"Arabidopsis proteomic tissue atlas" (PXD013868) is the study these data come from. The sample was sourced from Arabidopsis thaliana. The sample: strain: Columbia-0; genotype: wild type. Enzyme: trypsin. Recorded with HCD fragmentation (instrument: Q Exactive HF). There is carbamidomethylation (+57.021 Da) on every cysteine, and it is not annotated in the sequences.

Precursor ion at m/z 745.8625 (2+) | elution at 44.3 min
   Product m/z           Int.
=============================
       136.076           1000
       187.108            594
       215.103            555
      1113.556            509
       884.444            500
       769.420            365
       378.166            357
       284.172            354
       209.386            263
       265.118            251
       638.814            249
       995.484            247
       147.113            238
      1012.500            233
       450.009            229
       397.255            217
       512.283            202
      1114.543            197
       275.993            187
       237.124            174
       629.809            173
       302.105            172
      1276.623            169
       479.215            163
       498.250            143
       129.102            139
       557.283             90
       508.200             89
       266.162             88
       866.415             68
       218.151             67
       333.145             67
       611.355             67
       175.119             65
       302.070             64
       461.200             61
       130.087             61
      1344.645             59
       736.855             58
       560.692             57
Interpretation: DVYTQDGTVDIHK (prob. 0.99)
Mods: none
Calculated mass: 1489.7049 Da
Mass error: +3.7 ppm
Explained intensity: 82%
Cleavages seen: 10 of 12
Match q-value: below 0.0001
Organism: Arabidopsis thaliana
Neutral mass: 1489.710 Da
Order not shown by the fragments: D1-V2, G7-T8
Peak annotations: 129.102 -> y1-H2O, 130.087 -> y1-NH3, 136.076 -> Y immonium, 147.113 -> y1, 187.108 -> a2, 215.103 -> b2, 237.124 -> YT-CO internal, 265.118 -> YT internal, 266.162 -> y2-H2O, 284.172 -> y2, 378.166 -> b3, 397.255 -> y3, 461.200 -> b4-H2O, 479.215 -> b4, 498.250 -> y9-NH3++, 512.283 -> y4, 557.283 -> y10++, 611.355 -> y5, 629.809 -> y11-H2O++, 638.814 -> y11++, 736.855 -> prec-H2O++, 769.420 -> y7, 884.444 -> y8, 995.484 -> y9-NH3, 1012.500 -> y9, 1113.556 -> y10, 1276.623 -> y11